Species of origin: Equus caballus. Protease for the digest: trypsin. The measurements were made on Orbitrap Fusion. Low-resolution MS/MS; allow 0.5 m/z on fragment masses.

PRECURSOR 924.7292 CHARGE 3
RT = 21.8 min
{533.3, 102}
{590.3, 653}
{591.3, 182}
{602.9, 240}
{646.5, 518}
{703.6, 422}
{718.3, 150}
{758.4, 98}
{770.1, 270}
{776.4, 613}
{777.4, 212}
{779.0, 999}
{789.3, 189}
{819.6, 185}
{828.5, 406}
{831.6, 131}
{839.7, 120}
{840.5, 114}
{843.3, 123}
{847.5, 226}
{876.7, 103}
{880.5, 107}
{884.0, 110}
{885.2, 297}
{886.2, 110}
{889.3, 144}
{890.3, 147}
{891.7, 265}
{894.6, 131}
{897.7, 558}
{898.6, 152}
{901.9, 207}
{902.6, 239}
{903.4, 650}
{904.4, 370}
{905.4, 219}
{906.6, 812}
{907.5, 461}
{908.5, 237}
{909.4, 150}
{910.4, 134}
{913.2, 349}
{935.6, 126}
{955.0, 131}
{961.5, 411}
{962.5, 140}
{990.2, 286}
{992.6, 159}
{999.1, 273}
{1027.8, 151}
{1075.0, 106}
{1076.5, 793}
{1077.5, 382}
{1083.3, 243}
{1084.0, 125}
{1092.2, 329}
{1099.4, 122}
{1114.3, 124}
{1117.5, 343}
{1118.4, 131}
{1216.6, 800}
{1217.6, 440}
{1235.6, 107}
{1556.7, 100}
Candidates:
* FNM(ox)HGDANTIVC(triox)NSKDGGAWGTEQR, 85%
* none of these, 15%
Modified residues: oxidation on M3 and trioxidation on C12 | Monoisotopic mass: 2771.1664 Da | Precursor mass error: -0.2 ppm
Peaks accounted for:
y14++ 779.0
b16++ 906.6
b11 1216.6
y10 1076.5
y5 590.3
b8 903.4
y6 776.4
y12++ 646.5
b11 iso1 1217.6
y13++ 703.6
y9 961.5
y15++ 828.5
y10 iso1 1077.5
b8 iso1 904.4
b10 1117.5
b20++ 1092.2
y16++ 885.2
b19++ 999.1
y11++ 602.9
y7 847.5
y6 iso1 777.4
b7 789.3
y5 iso1 591.3
y18++ 992.6
b6 718.3
y9 iso1 962.5
b10 iso1 1118.4
y17++ 935.6
y21++ 1114.3
b10-H2O 1099.4
b23++ 1235.6
y4 533.3
y14 1556.7
y6-H2O 758.4